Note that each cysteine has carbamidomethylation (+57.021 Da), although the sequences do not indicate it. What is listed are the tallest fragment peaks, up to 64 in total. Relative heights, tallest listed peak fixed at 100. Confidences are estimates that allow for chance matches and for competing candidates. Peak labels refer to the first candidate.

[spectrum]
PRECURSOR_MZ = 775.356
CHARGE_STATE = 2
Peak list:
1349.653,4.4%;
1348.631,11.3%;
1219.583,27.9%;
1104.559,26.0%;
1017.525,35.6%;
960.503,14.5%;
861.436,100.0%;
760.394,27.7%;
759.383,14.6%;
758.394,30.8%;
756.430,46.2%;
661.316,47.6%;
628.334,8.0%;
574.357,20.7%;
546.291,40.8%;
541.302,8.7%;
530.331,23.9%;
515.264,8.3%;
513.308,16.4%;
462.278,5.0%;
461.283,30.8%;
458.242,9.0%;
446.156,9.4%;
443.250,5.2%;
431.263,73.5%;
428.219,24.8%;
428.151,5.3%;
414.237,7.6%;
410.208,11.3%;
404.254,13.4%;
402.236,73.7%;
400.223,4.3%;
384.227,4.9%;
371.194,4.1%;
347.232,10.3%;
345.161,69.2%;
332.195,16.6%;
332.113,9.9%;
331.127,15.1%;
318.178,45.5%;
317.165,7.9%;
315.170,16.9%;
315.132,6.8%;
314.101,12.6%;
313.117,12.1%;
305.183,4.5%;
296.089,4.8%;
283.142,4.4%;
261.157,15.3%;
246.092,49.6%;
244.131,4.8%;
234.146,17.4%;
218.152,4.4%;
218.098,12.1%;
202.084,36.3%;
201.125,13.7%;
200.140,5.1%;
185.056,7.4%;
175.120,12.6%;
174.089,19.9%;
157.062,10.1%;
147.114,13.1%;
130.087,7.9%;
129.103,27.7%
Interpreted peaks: y1 147.11 | y2 218.15 | y3 305.18 | y4 402.24 | y6 546.29 | y7 661.32 | y8 760.39 | y9 861.44 | y10 960.50 | y11 1017.53 | y12 1104.56 | y13 1219.58 | y14 1348.63 | b2 202.08 | b3 331.13 | b4 446.16 | y1-H2O 129.10 | y1-NH3 130.09 | y2-H2O 200.14 | y2-NH3 201.13 | y4-H2O 384.23 | b2-NH3 185.06 | b3-H2O 313.12 | b3-NH3 314.10 | a2 174.09 | int(SGV) 244.13 | int(SED) 332.11
Peptide: NSEDSGVTVDGSPSAK
Est. probability: 99%
Formula: C61H100N18O29
Theoretical neutral mass: 1548.6904 Da
Intensity explained: 48%
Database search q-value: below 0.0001
Order taken from the database: N1-S2, G11-S12

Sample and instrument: The analysed material came from Arabidopsis thaliana. Experimental condition: strain: Col-0; genotype: wild type; material: seedlings (cotyledons); treatment: none (no lincomycin); time: 6 days after sowing; extract: soluble protein fraction. Digest: trypsin. The instrument was Q Exactive.